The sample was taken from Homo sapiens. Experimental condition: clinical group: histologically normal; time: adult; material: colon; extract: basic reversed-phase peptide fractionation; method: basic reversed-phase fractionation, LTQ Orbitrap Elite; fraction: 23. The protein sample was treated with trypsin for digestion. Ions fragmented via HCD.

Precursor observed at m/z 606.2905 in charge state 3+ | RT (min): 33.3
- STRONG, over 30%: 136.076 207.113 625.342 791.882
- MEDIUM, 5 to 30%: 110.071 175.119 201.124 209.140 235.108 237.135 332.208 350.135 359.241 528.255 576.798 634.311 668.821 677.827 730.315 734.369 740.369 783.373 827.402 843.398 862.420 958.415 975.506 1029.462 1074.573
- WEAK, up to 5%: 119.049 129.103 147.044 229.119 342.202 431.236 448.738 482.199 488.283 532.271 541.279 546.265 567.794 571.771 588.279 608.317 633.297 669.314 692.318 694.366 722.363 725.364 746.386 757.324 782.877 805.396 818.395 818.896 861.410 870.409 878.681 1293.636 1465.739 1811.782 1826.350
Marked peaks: 136.076 -> immonium Y; 625.342 -> y5; 207.113 -> a2; 791.882 -> y14²⁺; 576.798 -> y10²⁺; 677.827 -> y12²⁺; 350.135 -> b3; 734.369 -> y13²⁺; 827.402 -> y15²⁺; 235.108 -> b2; 175.119 -> y1; 359.241 -> y3; 201.124 -> internal-LS; 634.311 -> y11²⁺; 528.255 -> y14³⁺; 740.369 -> y6; 668.821 -> y12-H2O²⁺; 110.071 -> immonium H; 783.373 -> y14-NH3²⁺; 818.896 -> y15-NH3²⁺; 818.395 -> y15-H2O²⁺; 541.279 -> y9²⁺; 669.314 -> y12-NH3²⁺; 567.794 -> y10-H2O²⁺; 782.877 -> y14-H2O²⁺; 725.364 -> y13-H2O²⁺; 229.119 -> internal-DL; 608.317 -> y5-NH3; 488.283 -> y4; 722.363 -> y6-H2O; 532.271 -> y9-H2O²⁺; 448.738 -> y7²⁺
Likeliest peptide: YADLSDAANRN(deam)HEALR (0.99)
Calculated monoisotopic mass: 1815.8500 Da | Mass error: -0.2 ppm | Share of listed intensity explained: 72% | Bonds covered: 13 of 15 | Organism: Homo sapiens | Precursor neutral mass: 1815.850 Da | Residues the ladder does not order: A8-N9, A14-L15